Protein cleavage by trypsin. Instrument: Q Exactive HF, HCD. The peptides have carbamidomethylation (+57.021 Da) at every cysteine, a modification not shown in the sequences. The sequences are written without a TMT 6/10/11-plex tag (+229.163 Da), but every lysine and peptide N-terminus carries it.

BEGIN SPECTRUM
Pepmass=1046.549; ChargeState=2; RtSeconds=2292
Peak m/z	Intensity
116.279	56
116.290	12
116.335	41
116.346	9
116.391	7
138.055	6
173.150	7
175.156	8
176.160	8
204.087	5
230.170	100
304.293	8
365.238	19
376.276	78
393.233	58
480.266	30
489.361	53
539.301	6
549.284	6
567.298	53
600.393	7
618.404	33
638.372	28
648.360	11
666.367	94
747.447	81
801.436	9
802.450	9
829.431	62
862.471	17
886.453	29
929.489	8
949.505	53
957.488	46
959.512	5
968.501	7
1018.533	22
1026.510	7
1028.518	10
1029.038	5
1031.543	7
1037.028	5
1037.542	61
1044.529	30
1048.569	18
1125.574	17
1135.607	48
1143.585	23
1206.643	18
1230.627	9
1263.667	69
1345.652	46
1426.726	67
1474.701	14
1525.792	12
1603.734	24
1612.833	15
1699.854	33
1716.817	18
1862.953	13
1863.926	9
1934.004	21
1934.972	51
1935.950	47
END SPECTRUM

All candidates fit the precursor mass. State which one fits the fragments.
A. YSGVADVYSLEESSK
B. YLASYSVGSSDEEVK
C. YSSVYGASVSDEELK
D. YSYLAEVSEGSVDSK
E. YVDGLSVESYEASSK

(C)
Ion matches (b and y): 6 for A, 4 for B, 28 for C, 7 for D and 4 for E.

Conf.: near certain, 99%
Annotated peaks: 376.276 is y_1 | 489.361 is y_2 | 618.404 is y_3 | 747.447 is y_4 | 862.471 is y_5 | 949.505 is y_6 | 1048.569 is y_7 | 1135.607 is y_8 | 1206.643 is y_9 | 1263.667 is y_10 | 1426.726 is y_11 | 1525.792 is y_12 | 1612.833 is y_13 | 1699.854 is y_14 | 393.233 is b_1 | 480.266 is b_2 | 567.298 is b_3 | 666.367 is b_4 | 829.431 is b_5 | 886.453 is b_6 | 957.488 is b_7 | 1044.529 is b_8 | 1143.585 is b_9 | 1230.627 is b_10 | 1345.652 is b_11 | 1474.701 is b_12 | 1603.734 is b_13 | 1716.817 is b_14 | 600.393 is y_3-H2O | 1031.543 is y_7-NH3 | 549.284 is b_3-H2O | 648.360 is b_4-H2O | 1026.510 is b_8-H2O | 1125.574 is b_9-H2O | 365.238 is a_1 | 539.301 is a_3 | 638.372 is a_4 | 801.436 is a_5 | 929.489 is a_7 | 1037.542 is parent-H2O 2+ | 230.170 is intact tag